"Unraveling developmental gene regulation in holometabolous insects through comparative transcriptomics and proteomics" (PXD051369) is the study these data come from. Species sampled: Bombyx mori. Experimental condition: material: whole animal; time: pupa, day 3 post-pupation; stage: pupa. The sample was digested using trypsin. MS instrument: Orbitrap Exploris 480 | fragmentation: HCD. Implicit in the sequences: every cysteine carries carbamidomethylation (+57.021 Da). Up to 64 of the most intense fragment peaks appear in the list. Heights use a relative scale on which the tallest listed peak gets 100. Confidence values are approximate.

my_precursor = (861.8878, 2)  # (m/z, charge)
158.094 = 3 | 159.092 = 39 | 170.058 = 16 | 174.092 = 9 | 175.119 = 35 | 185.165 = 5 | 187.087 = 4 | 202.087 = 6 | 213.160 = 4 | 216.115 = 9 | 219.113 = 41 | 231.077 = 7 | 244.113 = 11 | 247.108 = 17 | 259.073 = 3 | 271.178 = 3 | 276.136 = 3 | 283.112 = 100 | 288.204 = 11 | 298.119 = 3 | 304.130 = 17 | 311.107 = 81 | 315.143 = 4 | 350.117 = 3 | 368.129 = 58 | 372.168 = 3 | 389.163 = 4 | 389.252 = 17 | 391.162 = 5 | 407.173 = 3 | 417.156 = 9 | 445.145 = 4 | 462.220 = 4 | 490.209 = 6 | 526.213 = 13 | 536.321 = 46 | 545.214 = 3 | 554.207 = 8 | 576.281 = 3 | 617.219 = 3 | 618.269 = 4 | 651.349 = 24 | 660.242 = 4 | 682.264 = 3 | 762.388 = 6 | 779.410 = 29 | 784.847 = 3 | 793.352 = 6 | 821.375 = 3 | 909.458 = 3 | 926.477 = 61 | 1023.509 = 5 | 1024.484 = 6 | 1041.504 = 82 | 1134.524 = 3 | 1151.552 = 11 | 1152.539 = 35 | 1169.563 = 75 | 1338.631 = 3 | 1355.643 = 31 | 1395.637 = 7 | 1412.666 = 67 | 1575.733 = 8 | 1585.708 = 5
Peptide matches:
  M(ox)YGWQDFQDFTLR 99%
Mods: oxidation on M1
Chemical formula: C79H107N19O23S
Monoisotopic mass: 1721.7508 Da
Precursor error: +5.9 ppm
Intensity explained: 84%
Cleavages seen: 12 of 12
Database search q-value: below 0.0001
Protein match: Angiotensin-converting enzyme (BmAcer, Q9NDS8)
Protein positions: 93-105
Protein's organism: Bombyx mori
Order not shown by the fragments: none
Fragment annotation:
m/z 175.119: y1
m/z 288.204: y2
m/z 389.252: y3
m/z 536.321: y4
m/z 651.349: y5
m/z 779.410: y6
m/z 926.477: y7
m/z 1041.504: y8
m/z 1169.563: y9
m/z 1355.643: y10
m/z 1412.666: y11
m/z 1575.733: y12
m/z 311.107: b2
m/z 368.129: b3
m/z 554.207: b4
m/z 682.264: b5
m/z 158.094: y1-NH3
m/z 271.178: y2-NH3
m/z 762.388: y6-NH3
m/z 909.458: y7-NH3
m/z 1024.484: y8-NH3
m/z 1151.552: y9-H2O
m/z 1152.539: y9-NH3
m/z 576.281: y9-H2O++
m/z 1395.637: y11-NH3
m/z 247.108: b2-CH4SO
m/z 304.130: b3-CH4SO
m/z 350.117: b3-H2O
m/z 490.209: b4-CH4SO
m/z 618.269: b5-CH4SO
m/z 283.112: a2
m/z 526.213: a4
m/z 276.136: internal FQ
m/z 372.168: internal GWQ
m/z 391.162: internal QDF
m/z 407.173: internal YGW
m/z 159.092: Imm-W